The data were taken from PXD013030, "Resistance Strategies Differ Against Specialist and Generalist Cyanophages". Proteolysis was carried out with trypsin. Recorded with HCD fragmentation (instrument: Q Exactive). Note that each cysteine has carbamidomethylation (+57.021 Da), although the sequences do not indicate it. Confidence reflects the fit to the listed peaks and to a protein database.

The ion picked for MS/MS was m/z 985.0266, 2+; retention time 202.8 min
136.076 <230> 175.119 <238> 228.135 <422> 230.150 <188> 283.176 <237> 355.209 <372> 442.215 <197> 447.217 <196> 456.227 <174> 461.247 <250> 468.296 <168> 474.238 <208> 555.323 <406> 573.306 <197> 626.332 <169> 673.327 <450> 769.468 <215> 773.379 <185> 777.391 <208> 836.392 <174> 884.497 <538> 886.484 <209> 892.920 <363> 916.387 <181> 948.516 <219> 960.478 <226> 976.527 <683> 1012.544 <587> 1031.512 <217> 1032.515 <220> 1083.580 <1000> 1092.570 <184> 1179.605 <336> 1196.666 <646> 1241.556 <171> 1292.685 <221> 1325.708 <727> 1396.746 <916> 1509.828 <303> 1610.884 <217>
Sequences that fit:
1) VAGMTLAELANETLSLHAK [99%]
Formula: C85H145N23O28S
Calculated mass: 1968.0350 Da
Precursor mass error: +1.8 ppm
Matched intensity: 50%
Assignments: 228.14 -> b3 | 355.21 -> y3 | 442.22 -> b5-H2O | 468.30 -> y4 | 555.32 -> y5 | 573.31 -> b6 | 626.33 -> b7-H2O | 773.38 -> b8 | 1012.54 -> y9 | 1083.58 -> y10 | 1196.67 -> y11 | 1325.71 -> y12 | 1396.75 -> y13 | 1509.83 -> y14 | 1610.88 -> y15